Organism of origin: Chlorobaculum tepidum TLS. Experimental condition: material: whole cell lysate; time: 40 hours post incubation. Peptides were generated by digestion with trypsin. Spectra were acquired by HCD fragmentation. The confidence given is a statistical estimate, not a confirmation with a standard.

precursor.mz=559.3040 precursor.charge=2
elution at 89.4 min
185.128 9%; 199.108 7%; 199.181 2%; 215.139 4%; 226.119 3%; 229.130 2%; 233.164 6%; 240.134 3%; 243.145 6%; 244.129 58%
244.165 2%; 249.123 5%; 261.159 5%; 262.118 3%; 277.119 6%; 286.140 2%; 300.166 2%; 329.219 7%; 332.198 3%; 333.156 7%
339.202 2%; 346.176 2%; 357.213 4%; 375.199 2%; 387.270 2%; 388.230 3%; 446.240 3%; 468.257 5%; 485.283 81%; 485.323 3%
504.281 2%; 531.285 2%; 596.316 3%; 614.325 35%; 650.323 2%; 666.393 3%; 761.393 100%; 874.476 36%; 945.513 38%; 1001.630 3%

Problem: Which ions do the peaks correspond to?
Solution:
185.128,internal AL
226.119,b(3)-H2O
229.130,y(2)-NH3
233.164,internal LF-CO
240.134,internal PAA
243.145,y(5)^2
244.129,b(3)
249.123,internal FE-CO
261.159,internal LF
277.119,internal FE
300.166,y(3)-NH3
329.219,a(4)
332.198,internal ALF
339.202,b(4)-H2O
357.213,b(4)
388.230,y(4)
468.257,y(5)-NH3
485.283,y(5)
504.281,b(5)
596.316,y(6)-H2O
614.325,y(6)
761.393,y(7)
874.476,y(8)
945.513,y(9)

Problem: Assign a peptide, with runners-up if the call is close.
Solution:
* TAALFEPAAAR (99%)

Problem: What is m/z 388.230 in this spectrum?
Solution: The ion observed at m/z 388.230 is y(4). It represents the last 4 residues (AAAR), charge 1+.

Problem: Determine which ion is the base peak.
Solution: m/z: 761.393 | Ion: y(7) | Description: the last 7 residues (FEPAAAR), charge 1+